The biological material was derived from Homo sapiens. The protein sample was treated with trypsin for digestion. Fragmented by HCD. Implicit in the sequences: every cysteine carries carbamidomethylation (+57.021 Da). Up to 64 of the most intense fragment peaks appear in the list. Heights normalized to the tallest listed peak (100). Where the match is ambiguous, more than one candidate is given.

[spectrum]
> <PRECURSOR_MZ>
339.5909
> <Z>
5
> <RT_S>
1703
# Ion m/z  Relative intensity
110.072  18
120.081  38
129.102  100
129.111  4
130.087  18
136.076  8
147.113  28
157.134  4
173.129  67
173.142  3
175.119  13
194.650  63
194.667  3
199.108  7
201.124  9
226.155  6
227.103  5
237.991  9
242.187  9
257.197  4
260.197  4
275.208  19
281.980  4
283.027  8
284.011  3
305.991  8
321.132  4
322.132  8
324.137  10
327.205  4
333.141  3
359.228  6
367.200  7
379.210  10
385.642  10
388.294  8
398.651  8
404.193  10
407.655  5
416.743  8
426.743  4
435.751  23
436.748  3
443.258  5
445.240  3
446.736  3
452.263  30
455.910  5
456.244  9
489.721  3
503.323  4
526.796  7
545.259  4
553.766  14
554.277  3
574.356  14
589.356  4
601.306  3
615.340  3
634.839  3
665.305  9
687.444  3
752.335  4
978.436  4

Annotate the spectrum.
y1 147.113, y2 275.208, y3 388.294, y3++ 194.650, y4 503.323, y5 574.356, y6 687.444, y10++ 526.796, y12++ 634.839, y13+++ 455.910, b2 201.124, y1-H2O 129.102, y1-NH3 130.087, y2-H2O 257.197, a2 173.129, H immonium 110.072

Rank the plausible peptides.
SLKPESGGNHIADLKK 99%

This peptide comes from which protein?
Tyrosine-protein kinase JAK1 (JAK1, P23458), residues 909 to 924.